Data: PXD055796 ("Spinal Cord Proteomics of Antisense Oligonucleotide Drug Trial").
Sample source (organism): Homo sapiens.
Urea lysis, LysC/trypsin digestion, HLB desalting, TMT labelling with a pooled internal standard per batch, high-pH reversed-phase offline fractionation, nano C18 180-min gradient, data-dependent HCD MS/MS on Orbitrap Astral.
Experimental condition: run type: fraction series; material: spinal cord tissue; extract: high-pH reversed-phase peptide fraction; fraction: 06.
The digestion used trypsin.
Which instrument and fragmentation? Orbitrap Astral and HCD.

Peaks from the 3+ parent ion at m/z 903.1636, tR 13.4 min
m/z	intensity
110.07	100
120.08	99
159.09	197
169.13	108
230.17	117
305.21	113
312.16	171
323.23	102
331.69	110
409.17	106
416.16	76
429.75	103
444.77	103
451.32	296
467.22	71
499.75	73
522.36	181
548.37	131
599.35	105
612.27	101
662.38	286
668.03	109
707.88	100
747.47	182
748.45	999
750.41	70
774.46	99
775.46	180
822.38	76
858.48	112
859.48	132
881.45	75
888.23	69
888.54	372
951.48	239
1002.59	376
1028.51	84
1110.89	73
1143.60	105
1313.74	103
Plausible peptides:
  (tmtpro)-TQQLLNPVDWNFAQPEAK(tmtpro) (fairly high, 90%)
Calculated mass: 2706.4626 Da
Matched intensity: 63%
Cleavages seen: 8 of 17
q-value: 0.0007
Source protein: Protein CLN8 (CLN8, Q9UBY8)
Position in protein: 254-271
Species: Homo sapiens
Observed mass: 2706.469 Da
Peak identities: y_1 at 451.32 | y_2 at 522.36 | y_4 at 748.45 | b_3 at 662.38 | b_4 at 775.46 | b_5 at 888.54 | b_6 at 1002.59 | b_9 at 1313.74 | y_5-17 at 859.48 | y_5-18^2 at 429.75 | a_4 at 747.47 | internal PVD at 312.16 | internal DWN at 416.16 | internal PVDWN at 612.27 | imm. F at 120.08 | imm. W at 159.09 | intact tag at 305.21